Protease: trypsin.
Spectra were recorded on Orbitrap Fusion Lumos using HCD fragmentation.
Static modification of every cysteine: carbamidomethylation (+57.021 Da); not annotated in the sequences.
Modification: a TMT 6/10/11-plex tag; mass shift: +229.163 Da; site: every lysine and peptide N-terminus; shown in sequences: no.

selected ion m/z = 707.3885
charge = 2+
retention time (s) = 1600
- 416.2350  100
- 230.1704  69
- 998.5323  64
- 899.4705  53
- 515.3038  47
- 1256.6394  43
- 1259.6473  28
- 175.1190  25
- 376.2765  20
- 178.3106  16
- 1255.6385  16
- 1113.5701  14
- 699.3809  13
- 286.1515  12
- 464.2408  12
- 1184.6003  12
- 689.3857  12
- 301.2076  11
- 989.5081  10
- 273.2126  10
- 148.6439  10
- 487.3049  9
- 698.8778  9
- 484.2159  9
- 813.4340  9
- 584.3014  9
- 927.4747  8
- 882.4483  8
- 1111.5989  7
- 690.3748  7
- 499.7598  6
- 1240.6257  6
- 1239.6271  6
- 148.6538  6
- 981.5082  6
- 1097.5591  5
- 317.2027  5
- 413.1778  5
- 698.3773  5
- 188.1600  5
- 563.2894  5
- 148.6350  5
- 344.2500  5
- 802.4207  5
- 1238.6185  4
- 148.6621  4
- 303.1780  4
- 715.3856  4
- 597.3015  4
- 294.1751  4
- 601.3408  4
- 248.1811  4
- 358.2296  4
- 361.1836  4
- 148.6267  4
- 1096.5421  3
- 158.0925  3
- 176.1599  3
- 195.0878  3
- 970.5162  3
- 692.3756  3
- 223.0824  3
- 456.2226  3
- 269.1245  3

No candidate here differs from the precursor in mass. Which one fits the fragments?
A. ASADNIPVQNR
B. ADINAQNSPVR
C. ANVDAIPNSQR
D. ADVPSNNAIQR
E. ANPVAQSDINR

(D)

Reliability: 0.99
Interpreted peaks:
  158.0925 y1-NH3
  175.1190 y1
  230.1704 tag ion
  273.2126 a1
  286.1515 y2-NH3
  301.2076 b1
  303.1780 y2
  413.1778 internal-PSNN
  416.2350 b2
  484.2159 internal-PSNNA
  487.3049 y4
  515.3038 b3
  597.3015 internal-PSNNAI
  601.3408 y5
  698.3773 precursor-H2O++
  698.8778 precursor-NH3++
  699.3809 b5
  715.3856 y6
  802.4207 y7
  813.4340 b6
  882.4483 y8-NH3
  899.4705 y8
  927.4747 b7
  981.5082 y9-NH3
  998.5323 y9
  1096.5421 y10-NH3
  1111.5989 b9
  1113.5701 y10